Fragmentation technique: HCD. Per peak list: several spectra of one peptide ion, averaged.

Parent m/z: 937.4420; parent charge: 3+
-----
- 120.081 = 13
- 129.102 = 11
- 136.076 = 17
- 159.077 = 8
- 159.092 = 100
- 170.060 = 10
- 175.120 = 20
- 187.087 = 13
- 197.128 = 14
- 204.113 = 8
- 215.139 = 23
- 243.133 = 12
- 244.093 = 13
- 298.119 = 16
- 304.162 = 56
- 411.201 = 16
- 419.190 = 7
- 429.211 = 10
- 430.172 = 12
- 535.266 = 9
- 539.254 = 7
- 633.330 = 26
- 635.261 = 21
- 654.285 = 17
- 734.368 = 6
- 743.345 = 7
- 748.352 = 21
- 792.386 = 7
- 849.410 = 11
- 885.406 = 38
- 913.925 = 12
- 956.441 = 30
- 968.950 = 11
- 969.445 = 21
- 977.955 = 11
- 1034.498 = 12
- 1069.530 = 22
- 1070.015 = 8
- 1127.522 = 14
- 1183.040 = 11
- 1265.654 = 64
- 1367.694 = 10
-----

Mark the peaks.
175.120 -> y1 +R, 304.162 -> y2 +E, 419.190 -> y3 +D, 635.261 -> y5 +SE, 748.352 -> y6 +L, 885.406 -> y7 +H, 956.441 -> y8 +A, 1069.530 -> y9 +L, 535.266 -> y9^2+, 1265.654 -> y11 +PV, 633.330 -> y11^2+, 734.368 -> y13^2+ +TT, 849.410 -> y15^2+ +DD, 913.925 -> y16^2+ +E, 977.955 -> y17^2+ +Q, 1034.498 -> y18^2+ +L, 1070.015 -> y19^2+ +A, 1127.522 -> y20^2+ +D, 243.133 -> b2 +EL, 429.211 -> b3 +W, 743.345 -> b6 +QDA, 968.950 -> y17-H2O^2+, 969.445 -> y17-NH3^2+, 1183.040 -> y21-NH3^2+, 411.201 -> b3-H2O, 539.254 -> b4-H2O, 654.285 -> b5-H2O, 215.139 -> a2, 197.128 -> int(PV), 244.093 -> int(QD), 430.172 -> int(WQD), 159.092 -> imm W

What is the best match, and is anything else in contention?
ELWQDALQEDDTTPVLAHLSEDER - 0.99

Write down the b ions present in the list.
b2, b3 and b6.

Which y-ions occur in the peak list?
y1, y2, y3, y5, y6, y7, y8, y9, y11, y13, y15, y16, y17, y18, y19 and y20.